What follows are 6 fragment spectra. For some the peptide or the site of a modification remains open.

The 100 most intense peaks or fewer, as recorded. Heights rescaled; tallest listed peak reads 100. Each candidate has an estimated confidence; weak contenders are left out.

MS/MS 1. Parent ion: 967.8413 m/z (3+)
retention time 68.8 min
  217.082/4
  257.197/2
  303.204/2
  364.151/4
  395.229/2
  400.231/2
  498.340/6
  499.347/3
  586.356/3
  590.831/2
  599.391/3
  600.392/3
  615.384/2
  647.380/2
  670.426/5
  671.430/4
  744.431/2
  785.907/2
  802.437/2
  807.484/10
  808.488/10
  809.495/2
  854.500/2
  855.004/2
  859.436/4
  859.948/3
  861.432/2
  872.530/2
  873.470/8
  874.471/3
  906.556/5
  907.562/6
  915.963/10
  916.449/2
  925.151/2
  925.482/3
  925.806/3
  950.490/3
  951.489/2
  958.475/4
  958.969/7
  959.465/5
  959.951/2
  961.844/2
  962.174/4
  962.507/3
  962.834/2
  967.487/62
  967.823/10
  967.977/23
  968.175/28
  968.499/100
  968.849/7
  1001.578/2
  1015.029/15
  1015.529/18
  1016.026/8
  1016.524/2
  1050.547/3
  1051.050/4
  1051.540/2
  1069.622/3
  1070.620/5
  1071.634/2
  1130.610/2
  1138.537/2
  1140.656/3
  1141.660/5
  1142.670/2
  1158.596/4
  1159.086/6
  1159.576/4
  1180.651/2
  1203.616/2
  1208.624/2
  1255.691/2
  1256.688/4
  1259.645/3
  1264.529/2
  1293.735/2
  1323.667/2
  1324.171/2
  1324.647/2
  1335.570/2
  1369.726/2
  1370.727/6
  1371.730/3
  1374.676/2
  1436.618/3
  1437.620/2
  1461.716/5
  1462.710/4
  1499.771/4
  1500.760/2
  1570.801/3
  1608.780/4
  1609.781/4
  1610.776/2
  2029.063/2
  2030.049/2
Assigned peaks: -
Call: none found
Neutral mass: 2900.502 Da

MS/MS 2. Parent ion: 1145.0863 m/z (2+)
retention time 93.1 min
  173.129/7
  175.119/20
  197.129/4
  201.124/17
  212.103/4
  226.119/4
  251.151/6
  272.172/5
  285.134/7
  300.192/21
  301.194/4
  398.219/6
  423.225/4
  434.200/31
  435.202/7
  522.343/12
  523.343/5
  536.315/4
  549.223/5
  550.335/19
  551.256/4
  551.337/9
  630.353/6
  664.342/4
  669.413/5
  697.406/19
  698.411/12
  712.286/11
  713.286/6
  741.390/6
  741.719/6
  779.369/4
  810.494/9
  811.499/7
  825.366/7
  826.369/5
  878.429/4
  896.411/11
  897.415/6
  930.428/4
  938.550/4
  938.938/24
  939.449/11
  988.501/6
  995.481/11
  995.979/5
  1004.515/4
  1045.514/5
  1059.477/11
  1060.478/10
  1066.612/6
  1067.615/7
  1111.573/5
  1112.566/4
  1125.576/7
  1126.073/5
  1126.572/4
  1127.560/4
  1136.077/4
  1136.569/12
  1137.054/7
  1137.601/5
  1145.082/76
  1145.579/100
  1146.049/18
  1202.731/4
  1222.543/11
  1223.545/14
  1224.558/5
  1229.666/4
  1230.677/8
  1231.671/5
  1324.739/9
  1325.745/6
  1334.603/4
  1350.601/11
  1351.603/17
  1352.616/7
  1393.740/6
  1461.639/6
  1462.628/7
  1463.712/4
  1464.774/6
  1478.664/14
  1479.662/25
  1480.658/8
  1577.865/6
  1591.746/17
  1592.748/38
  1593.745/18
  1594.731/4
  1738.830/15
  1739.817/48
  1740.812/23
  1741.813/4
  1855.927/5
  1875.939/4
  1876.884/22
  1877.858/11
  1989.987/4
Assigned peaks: -
Call: unknown
Neutral mass: 2288.158 Da

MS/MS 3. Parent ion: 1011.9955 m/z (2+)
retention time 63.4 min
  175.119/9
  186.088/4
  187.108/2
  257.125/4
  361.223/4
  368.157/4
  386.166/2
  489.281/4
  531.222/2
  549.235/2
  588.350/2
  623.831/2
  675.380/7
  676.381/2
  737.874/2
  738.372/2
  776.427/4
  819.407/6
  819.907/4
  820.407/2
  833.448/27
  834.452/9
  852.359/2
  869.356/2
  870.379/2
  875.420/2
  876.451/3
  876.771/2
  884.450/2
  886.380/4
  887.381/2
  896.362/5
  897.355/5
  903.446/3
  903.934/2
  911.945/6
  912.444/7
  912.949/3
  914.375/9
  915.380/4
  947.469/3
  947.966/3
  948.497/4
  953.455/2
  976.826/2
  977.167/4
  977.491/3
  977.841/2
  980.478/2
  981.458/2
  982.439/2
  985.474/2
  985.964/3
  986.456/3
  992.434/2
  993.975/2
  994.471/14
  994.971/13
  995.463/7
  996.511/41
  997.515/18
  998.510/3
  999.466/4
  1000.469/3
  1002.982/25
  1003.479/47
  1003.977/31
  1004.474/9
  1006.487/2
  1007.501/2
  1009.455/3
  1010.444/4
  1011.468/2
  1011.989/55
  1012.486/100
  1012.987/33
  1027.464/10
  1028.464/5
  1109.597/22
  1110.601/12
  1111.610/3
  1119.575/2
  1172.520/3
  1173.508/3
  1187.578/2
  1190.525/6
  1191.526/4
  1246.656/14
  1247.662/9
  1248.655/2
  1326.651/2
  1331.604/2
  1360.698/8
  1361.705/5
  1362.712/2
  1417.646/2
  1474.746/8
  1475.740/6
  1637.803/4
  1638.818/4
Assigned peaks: -
Call: unknown
Neutral mass: 2021.976 Da

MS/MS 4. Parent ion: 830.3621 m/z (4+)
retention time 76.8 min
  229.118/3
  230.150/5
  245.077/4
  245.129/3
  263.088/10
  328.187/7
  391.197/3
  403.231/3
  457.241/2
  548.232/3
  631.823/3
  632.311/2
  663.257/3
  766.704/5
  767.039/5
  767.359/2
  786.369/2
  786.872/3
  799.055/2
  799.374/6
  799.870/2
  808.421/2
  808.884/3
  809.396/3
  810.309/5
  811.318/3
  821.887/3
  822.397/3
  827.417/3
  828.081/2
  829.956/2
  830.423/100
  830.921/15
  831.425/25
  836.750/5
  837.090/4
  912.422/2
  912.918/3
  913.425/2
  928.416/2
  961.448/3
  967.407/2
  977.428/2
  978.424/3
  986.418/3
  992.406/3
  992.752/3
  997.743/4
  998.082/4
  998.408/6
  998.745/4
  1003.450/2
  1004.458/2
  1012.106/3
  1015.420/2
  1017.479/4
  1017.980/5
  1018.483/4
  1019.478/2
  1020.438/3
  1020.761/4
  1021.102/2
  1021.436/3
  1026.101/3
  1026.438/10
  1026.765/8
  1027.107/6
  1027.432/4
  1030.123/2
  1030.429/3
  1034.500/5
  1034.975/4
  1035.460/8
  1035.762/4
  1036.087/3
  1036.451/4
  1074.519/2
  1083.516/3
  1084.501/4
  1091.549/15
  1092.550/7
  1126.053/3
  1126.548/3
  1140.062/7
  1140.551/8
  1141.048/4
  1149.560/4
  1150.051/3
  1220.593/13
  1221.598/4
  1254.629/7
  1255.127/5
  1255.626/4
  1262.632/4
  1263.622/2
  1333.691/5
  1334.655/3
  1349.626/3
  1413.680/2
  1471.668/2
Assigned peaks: -
Call: unassigned
Neutral mass: 3317.419 Da

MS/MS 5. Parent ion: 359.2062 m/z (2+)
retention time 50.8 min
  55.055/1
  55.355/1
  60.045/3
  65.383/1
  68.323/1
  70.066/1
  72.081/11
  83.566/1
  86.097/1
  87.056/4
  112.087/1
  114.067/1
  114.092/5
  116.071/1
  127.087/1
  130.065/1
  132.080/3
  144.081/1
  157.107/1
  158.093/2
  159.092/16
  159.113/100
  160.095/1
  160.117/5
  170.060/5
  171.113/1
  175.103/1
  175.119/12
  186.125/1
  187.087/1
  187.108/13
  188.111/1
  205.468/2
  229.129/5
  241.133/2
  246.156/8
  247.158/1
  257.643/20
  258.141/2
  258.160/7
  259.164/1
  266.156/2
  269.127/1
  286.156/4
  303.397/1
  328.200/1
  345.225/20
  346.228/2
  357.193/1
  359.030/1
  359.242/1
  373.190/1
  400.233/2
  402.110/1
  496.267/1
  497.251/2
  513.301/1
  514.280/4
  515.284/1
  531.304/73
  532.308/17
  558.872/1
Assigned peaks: 175.119: y1 +R; 246.156: y2 +A; 400.233: y4 +PG; 171.113: b2 +LG; 157.107: y1-H2O; 158.093: y1-NH3; 229.129: y2-NH3; 286.156: y3-NH3; 70.066: immonium P; 86.097: immonium L/I; 112.087: immonium R-NH3; 247.158: y2 isotope
Call: LGFPGAR
Confidence: 0.65
Neutral mass: 716.398 Da

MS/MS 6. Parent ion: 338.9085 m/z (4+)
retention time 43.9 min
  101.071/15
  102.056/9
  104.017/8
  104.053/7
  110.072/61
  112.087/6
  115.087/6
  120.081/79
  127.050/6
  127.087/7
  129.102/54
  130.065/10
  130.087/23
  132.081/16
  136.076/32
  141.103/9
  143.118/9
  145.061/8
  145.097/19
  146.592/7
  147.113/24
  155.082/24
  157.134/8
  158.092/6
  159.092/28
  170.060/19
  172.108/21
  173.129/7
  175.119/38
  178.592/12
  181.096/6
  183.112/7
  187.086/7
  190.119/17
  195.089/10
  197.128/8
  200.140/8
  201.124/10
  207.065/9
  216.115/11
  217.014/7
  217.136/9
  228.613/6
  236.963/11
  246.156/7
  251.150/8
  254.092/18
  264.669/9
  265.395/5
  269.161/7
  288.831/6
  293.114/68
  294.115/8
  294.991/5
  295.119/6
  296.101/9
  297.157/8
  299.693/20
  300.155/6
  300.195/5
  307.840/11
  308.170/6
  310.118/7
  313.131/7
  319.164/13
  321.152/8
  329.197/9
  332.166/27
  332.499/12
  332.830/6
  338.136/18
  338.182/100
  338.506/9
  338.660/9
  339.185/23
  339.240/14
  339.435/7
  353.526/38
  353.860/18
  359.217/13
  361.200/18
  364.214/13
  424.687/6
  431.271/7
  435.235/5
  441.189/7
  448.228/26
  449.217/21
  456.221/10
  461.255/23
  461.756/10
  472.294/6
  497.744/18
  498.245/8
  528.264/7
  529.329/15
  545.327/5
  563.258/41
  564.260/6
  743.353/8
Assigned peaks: -
Call: no peptide assigned
Neutral mass: 1351.605 Da

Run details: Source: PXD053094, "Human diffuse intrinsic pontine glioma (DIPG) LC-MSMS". Sample organism: Homo sapiens. The proteins had been digested by trypsin. The measurements used Q Exactive HF as the mass spectrometer and HCD for fragmentation.